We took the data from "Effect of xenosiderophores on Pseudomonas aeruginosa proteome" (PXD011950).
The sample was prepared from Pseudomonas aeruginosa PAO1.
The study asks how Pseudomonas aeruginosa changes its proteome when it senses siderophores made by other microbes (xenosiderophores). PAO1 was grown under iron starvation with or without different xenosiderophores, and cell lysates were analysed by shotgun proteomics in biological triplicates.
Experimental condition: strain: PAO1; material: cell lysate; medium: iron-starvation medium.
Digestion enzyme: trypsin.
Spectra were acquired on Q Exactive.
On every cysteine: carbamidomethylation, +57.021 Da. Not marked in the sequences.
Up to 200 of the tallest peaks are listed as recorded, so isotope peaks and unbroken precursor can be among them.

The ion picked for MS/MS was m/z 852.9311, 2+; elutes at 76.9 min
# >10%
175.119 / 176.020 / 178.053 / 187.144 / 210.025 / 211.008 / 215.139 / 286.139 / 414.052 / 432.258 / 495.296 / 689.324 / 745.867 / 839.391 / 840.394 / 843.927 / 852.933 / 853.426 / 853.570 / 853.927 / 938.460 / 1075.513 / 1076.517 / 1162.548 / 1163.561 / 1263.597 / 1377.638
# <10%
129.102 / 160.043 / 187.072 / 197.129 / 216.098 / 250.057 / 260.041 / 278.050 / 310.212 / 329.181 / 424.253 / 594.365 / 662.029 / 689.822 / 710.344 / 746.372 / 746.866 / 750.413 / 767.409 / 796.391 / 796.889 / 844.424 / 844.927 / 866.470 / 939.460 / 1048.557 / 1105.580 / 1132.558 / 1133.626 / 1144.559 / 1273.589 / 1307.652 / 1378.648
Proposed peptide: ITINTSHVEYDSAVR (99%)
Explained intensity: 55%
Bonds covered: 11 of 14
Source protein: Elongation factor Tu (tufA, P09591)
Residues: 61-75
Cleavage: one end was not made by the enzyme
Peak labels:
* 175.119 = y1
* 432.258 = y4
* 710.344 = y6
* 839.391 = y7
* 938.460 = y8
* 1075.513 = y9
* 1162.548 = y10
* 1263.597 = y11
* 1377.638 = y12
* 689.324 = y12^2
* 745.867 = y13^2
* 796.391 = y14^2
* 215.139 = b2
* 767.409 = b7
* 866.470 = b8
* 197.129 = b2-H2O
* 310.212 = b3-H2O
* 424.253 = b4-H2O
* 187.144 = a2
* 843.927 = precursor-H2O^2
* 852.933 = precursor^2
* 216.098 = internal-NT
* 329.181 = internal-TIN
* 689.822 = y12^2 iso1
* 746.372 = y13^2 iso1
* 796.889 = y14^2 iso1
* 840.394 = y7 iso1
* 844.424 = precursor-H2O^2 iso1
* 844.927 = precursor-H2O^2 iso2
* 939.460 = y8 iso1
* 1076.517 = y9 iso1
* 1163.561 = y10 iso1
* 1378.648 = y12 iso1